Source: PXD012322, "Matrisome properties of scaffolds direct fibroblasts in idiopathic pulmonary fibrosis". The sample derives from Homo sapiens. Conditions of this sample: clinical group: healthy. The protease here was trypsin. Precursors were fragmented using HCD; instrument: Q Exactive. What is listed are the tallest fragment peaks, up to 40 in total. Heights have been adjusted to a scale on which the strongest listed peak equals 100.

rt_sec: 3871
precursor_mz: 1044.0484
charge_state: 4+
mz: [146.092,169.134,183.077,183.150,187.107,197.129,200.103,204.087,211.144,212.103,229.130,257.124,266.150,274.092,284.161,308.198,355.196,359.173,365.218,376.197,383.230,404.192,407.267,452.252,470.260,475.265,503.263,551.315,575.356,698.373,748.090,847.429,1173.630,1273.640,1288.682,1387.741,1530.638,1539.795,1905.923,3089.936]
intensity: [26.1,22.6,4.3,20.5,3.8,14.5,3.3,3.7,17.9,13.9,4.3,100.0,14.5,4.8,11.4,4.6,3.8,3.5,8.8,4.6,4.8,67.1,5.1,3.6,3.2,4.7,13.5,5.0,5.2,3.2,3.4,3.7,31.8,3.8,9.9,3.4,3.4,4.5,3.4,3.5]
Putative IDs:
1) (cam)-AQFVPLPVSVSVEFAVAATDC(cam)IAKEVVDPTKC(cam)NLLAEK | weak
What each peak is: 257.12 [b(2)], 404.19 [b(3)], 1173.63 [y(10)], 169.13 [int(VP-CO)], 183.15 [int(PL-CO)], 211.14 [int(PL)], 266.15 [int(PVS-H2O)], 197.13 [int(VP)], 503.26 [b(4)], 284.16 [int(PVS)], 407.27 [int(VPLP)], 383.23 [int(PVSV)], 475.27 [a(4)], 308.20 [int(PLP)], 376.20 [a(3)], 1539.80 [y(28)^2+], 229.13 [a(2)], 187.11 [int(VS)], 847.43 [y(7)], 1387.74 [y(12)], 470.26 [int(PVSVS)]